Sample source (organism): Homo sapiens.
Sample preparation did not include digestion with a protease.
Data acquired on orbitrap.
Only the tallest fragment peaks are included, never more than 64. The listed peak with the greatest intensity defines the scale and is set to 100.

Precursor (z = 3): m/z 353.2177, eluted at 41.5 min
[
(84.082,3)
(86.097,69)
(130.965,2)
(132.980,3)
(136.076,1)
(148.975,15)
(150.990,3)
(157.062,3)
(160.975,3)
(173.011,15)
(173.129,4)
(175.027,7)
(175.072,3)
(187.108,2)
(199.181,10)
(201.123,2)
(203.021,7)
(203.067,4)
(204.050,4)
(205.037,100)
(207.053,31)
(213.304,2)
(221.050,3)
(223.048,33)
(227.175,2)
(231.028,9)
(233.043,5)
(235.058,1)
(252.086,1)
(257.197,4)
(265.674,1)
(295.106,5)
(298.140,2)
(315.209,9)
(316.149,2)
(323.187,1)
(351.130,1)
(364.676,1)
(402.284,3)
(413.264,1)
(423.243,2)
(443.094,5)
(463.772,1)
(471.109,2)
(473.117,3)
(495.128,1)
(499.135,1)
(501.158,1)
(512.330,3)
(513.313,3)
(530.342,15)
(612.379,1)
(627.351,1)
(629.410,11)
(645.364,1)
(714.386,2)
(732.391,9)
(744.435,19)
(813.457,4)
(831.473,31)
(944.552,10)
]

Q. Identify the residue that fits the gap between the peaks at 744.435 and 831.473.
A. The spacing of 87.038 matches serine (S), whose residue mass is 87.032.

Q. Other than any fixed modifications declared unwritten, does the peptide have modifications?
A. No reportable modification.

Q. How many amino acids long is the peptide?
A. 9 residues in total.

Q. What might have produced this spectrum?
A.
* ILSDVQRKV (prob. 0.99)

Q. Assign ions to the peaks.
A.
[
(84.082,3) imm(K-17)
(86.097,69) imm(L/I)
(130.965,2) ?
(132.980,3) ?
(136.076,1) ?
(148.975,15) ?
(150.990,3) ?
(157.062,3) ?
(160.975,3) ?
(173.011,15) ?
(173.129,4) ?
(175.027,7) ?
(175.072,3) ?
(187.108,2) ?
(199.181,10) a2
(201.123,2) ?
(203.021,7) ?
(203.067,4) ?
(204.050,4) ?
(205.037,100) ?
(207.053,31) ?
(213.304,2) ?
(221.050,3) ?
(223.048,33) ?
(227.175,2) b2
(231.028,9) ?
(233.043,5) ?
(235.058,1) ?
(252.086,1) ?
(257.197,4) ?
(265.674,1) y4^2
(295.106,5) ?
(298.140,2) int LSD-18
(315.209,9) y5^2
(316.149,2) int LSD
(323.187,1) ?
(351.130,1) ?
(364.676,1) ?
(402.284,3) y3
(413.264,1) int QRK
(423.243,2) ?
(443.094,5) ?
(463.772,1) y8-18^2
(471.109,2) ?
(473.117,3) ?
(495.128,1) ?
(499.135,1) ?
(501.158,1) ?
(512.330,3) y4-18
(513.313,3) y4-17
(530.342,15) y4
(612.379,1) y5-17
(627.351,1) ?
(629.410,11) y5
(645.364,1) ?
(714.386,2) ?
(732.391,9) ?
(744.435,19) y6
(813.457,4) y7-18
(831.473,31) y7
(944.552,10) y8
]

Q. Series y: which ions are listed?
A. y3, y4, y5, y6, y7 and y8.

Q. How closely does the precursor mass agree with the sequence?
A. With a calculated m/z of 353.2170, the error comes to +2.0 ppm.

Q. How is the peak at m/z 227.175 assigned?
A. Ion: b2. m/z: 227.175. Corresponds to the first 2 residues (IL), charge 1+.

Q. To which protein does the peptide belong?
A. Enhancer of mRNA-decapping protein 4 (EDC4, Q6P2E9), residues 422 to 430.